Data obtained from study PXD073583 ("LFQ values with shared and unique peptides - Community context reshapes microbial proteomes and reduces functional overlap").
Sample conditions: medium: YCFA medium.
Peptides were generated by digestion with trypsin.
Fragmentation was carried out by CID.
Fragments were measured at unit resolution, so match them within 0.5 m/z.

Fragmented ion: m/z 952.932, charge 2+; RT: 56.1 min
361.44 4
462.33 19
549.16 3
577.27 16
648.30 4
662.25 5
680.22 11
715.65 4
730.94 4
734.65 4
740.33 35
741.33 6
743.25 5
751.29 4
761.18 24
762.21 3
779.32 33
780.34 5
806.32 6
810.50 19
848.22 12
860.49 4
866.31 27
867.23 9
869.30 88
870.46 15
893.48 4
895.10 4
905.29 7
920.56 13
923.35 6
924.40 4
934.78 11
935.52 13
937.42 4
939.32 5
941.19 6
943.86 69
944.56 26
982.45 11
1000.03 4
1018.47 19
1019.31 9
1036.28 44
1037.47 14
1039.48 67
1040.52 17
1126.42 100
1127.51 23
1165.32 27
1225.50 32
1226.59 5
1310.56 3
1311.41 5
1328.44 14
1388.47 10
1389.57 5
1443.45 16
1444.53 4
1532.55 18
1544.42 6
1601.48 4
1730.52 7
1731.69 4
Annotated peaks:
462.33: y4
577.27: y5 +D
740.33: y6 +Y
869.30: y7 +E
982.45: y8 +I
1039.48: y9 +G
1126.42: y10 +S
1225.50: y11 +V
1388.47: y12 +Y
1532.55: y14 +GS
810.50: y15(2+) +S
680.22: b7
779.32: b8 +V
866.31: b9 +S
923.35: b10 +G
1036.28: b11 +I
1165.32: b12 +E
1328.44: b13 +Y
1443.45: b14 +D
1544.42: b15 +T
1730.52: b17 +GE
662.25: b7-H2O
761.18: b8-H2O
848.22: b9-H2O
905.29: b10-H2O
1018.47: b11-H2O
1310.56: b13-H2O
751.29: a8
943.86: parent-H2O(2+)
741.33: y6 M+1
762.21: b8-H2O M+1
780.34: b8 M+1
867.23: b9 M+1
870.46: y7 M+1
1019.31: b11-H2O M+1
1037.47: b11 M+1
1040.52: y9 M+1
1127.51: y10 M+1
1226.59: y11 M+1
1389.57: y12 M+1
1444.53: b14 M+1
1731.69: b17 M+1
Candidate sequences:
  GDISGSYVSGIEYDTGER (prob. 99%)
Modified residues: none | Matched intensity: 86% | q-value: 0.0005 | Source protein: Zinc-ribbon domain-containing protein (SAMN02745229_03601, A0A1M6DWX7) | Residues: 304-321 | Protein's organism: Butyrivibrio fibrisolvens | Neutral mass: 1903.849 Da